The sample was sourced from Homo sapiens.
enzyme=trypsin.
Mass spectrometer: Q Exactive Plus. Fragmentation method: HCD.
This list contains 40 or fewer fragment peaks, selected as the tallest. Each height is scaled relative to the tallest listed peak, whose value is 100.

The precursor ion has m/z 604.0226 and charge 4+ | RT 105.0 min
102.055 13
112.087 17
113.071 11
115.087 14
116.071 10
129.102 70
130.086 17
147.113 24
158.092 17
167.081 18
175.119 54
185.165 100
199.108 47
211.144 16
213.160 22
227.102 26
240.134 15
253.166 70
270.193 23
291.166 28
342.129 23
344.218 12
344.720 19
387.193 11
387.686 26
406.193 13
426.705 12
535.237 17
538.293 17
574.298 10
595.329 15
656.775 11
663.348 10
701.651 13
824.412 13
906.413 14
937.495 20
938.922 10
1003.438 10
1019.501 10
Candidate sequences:
1) VIPEDAS(+79.97)ESEEKLDQKEDGSK (confidence 55%)
2) VIPEDASES(+79.97)EEKLDQKEDGSK (confidence 45%)
Positional isomers that this scan does not fully resolve.
Observed mass: 2412.061 Da
Labelled peaks, taking the likeliest candidate: 102.055 -> immonium E | 129.102 -> y1-H2O | 130.086 -> y1-NH3 | 147.113 -> y1 | 185.165 -> a2 | 213.160 -> b2 | 291.166 -> y3 | 342.129 -> int(PED) | 387.193 -> y7-H2O²⁺ | 387.686 -> y7-NH3²⁺ | 406.193 -> y4 | 535.237 -> y5 | 574.298 -> y10²⁺ | 906.413 -> y8 | 938.922 -> y17-H3PO4²⁺ | 1003.438 -> y18-H3PO4²⁺ | 1019.501 -> y9